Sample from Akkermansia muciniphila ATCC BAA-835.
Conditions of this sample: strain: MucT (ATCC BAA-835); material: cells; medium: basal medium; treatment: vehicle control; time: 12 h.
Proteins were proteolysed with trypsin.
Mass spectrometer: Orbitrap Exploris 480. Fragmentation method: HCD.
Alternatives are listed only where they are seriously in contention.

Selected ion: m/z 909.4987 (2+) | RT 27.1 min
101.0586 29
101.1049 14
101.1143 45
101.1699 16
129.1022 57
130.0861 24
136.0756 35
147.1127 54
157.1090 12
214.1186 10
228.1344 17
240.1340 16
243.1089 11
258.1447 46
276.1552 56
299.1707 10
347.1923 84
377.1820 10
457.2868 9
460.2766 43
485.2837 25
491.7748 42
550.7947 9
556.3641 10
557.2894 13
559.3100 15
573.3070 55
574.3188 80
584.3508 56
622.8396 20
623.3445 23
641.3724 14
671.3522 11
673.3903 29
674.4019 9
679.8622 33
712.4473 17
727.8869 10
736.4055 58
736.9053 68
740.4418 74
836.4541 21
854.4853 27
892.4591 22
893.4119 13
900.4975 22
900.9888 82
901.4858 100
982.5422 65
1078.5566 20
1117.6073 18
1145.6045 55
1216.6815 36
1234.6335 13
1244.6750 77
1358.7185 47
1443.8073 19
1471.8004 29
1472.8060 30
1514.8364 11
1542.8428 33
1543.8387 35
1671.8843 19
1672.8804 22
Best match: RQSIVGVNQYVNLAEK [99%]
Matched intensity: 90%; Protein's organism: Akkermansia muciniphila; Observed mass: 1816.983 Da
Explained peaks: y1-H2O 129.1022, y1-NH3 130.0861, immonium Y 136.0756, y1 147.1127, internal VN 214.1186, internal NL 228.1344, internal NQ 243.1089, y2-H2O 258.1447, y2 276.1552, internal NLA 299.1707, y3 347.1923, internal YVN 377.1820, a4 457.2868, y4 460.2766, b4 485.2837, b9++ 491.7748, y5-NH3 557.2894, b10++ 573.3070, y5 574.3188, b5 584.3508, b11++ 622.8396, b11++ isotope 623.3445, b6 641.3724, b12-NH3++ 671.3522, y6 673.3903, b12++ 679.8622, a7 712.4473, b13-NH3++ 727.8869, b13++ 736.4055, b13++ isotope 736.9053, b7 740.4418, y7 836.4541, b8 854.4853, prec-H2O++ 900.4975, prec-NH3++ 900.9888, prec-NH3++ isotope 901.4858, b9 982.5422, y9 1078.5566, a10 1117.6073, b10 1145.6045, a11 1216.6815, y11 1234.6335, b11 1244.6750, b12 1358.7185, a13 1443.8073, b13 1471.8004, b13 isotope 1472.8060, a14 1514.8364, b14 1542.8428, b14 isotope 1543.8387, b15 1671.8843, b15 isotope 1672.8804